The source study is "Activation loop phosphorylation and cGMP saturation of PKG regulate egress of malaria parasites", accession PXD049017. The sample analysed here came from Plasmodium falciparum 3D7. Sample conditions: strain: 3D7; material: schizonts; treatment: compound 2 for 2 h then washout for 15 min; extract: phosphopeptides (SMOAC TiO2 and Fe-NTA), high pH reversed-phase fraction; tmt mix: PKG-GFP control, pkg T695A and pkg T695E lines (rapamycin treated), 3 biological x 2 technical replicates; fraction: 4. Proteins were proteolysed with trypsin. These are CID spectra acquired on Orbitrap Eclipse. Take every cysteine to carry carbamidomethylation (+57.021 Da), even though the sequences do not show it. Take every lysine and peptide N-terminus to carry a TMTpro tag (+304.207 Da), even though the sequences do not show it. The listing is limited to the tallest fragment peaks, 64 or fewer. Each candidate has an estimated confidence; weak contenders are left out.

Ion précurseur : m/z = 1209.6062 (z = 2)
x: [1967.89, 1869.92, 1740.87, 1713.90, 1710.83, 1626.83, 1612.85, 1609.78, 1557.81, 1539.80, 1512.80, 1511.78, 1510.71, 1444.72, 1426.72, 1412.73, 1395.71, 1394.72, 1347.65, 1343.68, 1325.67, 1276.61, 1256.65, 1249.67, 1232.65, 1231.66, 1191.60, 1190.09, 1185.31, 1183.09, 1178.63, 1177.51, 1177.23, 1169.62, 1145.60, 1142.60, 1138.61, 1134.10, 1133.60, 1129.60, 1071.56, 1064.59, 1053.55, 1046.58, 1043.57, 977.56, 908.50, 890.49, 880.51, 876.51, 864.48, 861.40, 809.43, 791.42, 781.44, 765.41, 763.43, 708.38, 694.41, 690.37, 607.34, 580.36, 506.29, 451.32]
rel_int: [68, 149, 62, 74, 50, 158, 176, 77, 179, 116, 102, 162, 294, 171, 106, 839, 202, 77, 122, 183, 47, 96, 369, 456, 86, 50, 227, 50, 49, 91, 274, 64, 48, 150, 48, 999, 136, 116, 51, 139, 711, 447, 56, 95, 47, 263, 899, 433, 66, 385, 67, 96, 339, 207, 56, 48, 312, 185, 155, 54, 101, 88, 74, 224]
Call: SNTTTVYANSTLS(ph)NEK
Conf.: firm, 99%
Monoisotopic mass: 2417.1972 Da | Error: +0.2 ppm | Explained intensity: 83% | Bond coverage: 14 of 15 | Precursor neutral mass: 2417.198 Da | Order not fixed by the main ion series: S1-N2
What each peak is: 451.32 y1, 506.29 b2, 580.36 y2, 607.34 b3, 690.37 b4-H2O, 694.41 y3, 708.38 b4, 763.43 y4-H3PO4, 781.44 a5, 791.42 b5-H2O, 809.43 b5, 861.40 y4, 876.51 y5-H3PO4, 880.51 a6, 890.49 b6-H2O, 908.50 b6, 977.56 y6-H3PO4, 1043.57 a7, 1053.55 b7-H2O, 1064.59 y7-H3PO4, 1071.56 b7, 1142.60 b8, 1178.63 y8-H3PO4, 1249.67 y9-H3PO4, 1256.65 b9, 1276.61 y8, 1325.67 b10-H2O, 1343.68 b10, 1347.65 y9, 1412.73 y10-H3PO4, 1426.72 b11-H2O, 1444.72 b11, 1510.71 y10, 1539.80 b12-H2O, 1557.81 b12, 1609.78 y11, 1612.85 y12-H3PO4, 1626.83 b13-H3PO4, 1710.83 y12, 1713.90 y13-H3PO4, 1740.87 b14-H3PO4, 1869.92 b15-H3PO4, 1967.89 b15